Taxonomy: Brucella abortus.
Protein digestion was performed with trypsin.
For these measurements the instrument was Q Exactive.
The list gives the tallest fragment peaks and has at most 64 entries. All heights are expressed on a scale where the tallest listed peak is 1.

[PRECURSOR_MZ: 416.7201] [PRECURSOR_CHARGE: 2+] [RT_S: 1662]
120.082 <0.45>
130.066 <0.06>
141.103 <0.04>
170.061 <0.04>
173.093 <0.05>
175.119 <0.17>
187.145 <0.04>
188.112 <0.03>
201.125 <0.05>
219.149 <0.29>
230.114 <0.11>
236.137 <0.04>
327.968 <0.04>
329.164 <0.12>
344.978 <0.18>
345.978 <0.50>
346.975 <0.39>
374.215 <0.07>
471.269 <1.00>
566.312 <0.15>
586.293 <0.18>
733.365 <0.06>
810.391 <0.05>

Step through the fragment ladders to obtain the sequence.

The precursor's neutral mass is 831.426 Da, given m/z 416.7201 and charge 2+.

y series read C-terminus first; origin at water plus a proton (19.018):
y1 175.119: +156.101 = R
y(n) 374.215: +199.096 = a gap that may be A + Q (this step gives no order)
y(n) 471.269: +97.054 = P
y(n) 586.293: +115.024 = D
y(n) 733.365: +147.072 = F
Last y -> MH+ (whole peptide): 99.07 = V

Together the steps give VFDP[199.096]R, with each open stretch written as its mass.

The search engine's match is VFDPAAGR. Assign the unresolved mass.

199.096: AAG, 199.096 by calculation
Whole peptide: calculated 831.424 Da, measured 831.426.

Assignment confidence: high, 99%
Ion assignments:
175.119: y1
374.215: y4
471.269: y5
236.137: y5 2+
586.293: y6
733.365: y7
219.149: a2
120.082: F immonium